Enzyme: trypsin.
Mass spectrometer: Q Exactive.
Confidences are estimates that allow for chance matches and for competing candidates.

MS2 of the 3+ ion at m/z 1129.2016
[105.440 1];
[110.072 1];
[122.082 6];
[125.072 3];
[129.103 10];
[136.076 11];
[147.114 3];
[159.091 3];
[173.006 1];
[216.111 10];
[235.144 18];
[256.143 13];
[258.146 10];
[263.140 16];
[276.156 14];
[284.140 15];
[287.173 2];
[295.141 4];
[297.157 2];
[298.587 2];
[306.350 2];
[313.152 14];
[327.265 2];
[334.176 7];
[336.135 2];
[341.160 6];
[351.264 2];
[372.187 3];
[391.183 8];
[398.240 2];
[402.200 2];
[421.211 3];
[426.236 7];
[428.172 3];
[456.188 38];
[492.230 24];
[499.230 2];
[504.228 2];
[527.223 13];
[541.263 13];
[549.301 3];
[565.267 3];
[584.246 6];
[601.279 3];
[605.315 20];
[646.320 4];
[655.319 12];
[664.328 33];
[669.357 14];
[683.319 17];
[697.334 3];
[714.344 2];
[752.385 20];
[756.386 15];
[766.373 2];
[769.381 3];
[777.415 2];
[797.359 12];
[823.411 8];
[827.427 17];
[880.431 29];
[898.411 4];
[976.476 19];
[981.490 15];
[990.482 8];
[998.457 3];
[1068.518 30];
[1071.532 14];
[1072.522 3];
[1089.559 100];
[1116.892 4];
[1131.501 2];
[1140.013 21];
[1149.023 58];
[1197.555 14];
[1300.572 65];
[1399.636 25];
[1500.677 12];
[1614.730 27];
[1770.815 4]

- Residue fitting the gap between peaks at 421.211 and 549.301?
  The gap comes to 128.090. The residue that fits is lysine (K), residue mass 128.095.

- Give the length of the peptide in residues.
  32 residues long.

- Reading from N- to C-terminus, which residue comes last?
  Lysine, symbol K.

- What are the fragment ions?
  y1 (147.11), y2 (276.16), y3 (391.18), y4 (492.23), y5 (605.32), y6 (752.39), y7 (823.41), y8 (880.43), y9 (981.49), y10 (1068.52), y11 (1197.56), y12 (1300.57), y13 (1399.64), y14 (1500.68), y15 (1614.73), y17 (1770.82), y22^2 (1149.02), b2 (263.14), b3 (334.18), b4 (421.21), b5 (549.30), b6 (664.33), b9 (976.48), b10 (1089.56), y1-18 (129.10), y2-18 (258.15), y20-18^2 (998.46), y22-18^2 (1140.01), b6-18 (646.32), b7-18^2 (372.19), b10-18 (1071.53), b10-17 (1072.52), a2 (235.14), int PW-28 (256.14), int PW (284.14), int ASK (287.17), int PSQ-18 (295.14), int PSQ (313.15), int PWG (341.16), int ASKD (402.20), int PSQI (426.24), int PWGD (456.19), int PWGDA (527.22), int PWGDAG (584.25), imm. Y (136.08), imm. W (159.09)

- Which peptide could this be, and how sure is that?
  VYASKDPSQIPWGDAGVNTVCESTGAFLTDEK
Confidence: near certain, 99%
Competing matches: nothing close

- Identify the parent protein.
  Glyceraldehyde-3-phosphate dehydrogenase (GSPATT00016902001, A0DHJ8), residues 76 to 107; the same sequence is also encoded elsewhere (other genes: 1).

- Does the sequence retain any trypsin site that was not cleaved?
  Total missed: 1 (after K5).

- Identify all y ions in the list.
  y1, y2, y3, y4, y5, y6, y7, y8, y9, y10, y11, y12, y13, y14, y15, y17 and y22.